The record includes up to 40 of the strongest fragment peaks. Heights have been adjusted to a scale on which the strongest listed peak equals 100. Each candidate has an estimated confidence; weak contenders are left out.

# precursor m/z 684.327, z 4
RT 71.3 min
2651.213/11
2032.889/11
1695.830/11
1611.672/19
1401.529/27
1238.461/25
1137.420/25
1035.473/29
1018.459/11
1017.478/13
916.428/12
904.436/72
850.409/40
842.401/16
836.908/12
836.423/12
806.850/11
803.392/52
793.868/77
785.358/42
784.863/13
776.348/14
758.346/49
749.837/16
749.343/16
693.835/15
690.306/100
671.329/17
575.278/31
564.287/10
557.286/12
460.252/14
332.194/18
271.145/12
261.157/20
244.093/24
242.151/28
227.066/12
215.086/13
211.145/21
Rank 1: KVEEANKAEENGSEALMTLDDQANK, 99%
Modifications: none; Elemental formula: C111H184N32O46S; Theoretical neutral mass: 2733.2763 Da; Bonds covered: 13 of 24; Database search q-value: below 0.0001; From protein: Disabled homolog 2 (Dab2, P98078); Position in protein: 181-205; Taxon: Mus musculus; Order taken from the database: K1-A5, K7-S13, N24-K25
Fragment assignments:
* 211.145 = b2-NH3
* 244.093 = EN internal
* 261.157 = y2
* 332.194 = y3
* 460.252 = y4
* 557.286 = b5
* 575.278 = y5
* 671.329 = b6
* 690.306 = y6
* 693.835 = b13++
* 749.343 = b14-H2O++
* 749.837 = b14-NH3++
* 758.346 = b14++
* 784.863 = b15-H2O++
* 785.358 = b15-NH3++
* 793.868 = b15++
* 803.392 = y7
* 850.409 = b16++
* 904.436 = y8
* 1017.478 = y9-H2O
* 1018.459 = y9-NH3
* 1035.473 = y9

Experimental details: The origin of the sample is Mus musculus. Enzymatic digestion was performed using trypsin. Spectra from Orbitrap Exploris 480, fragmentation method HCD.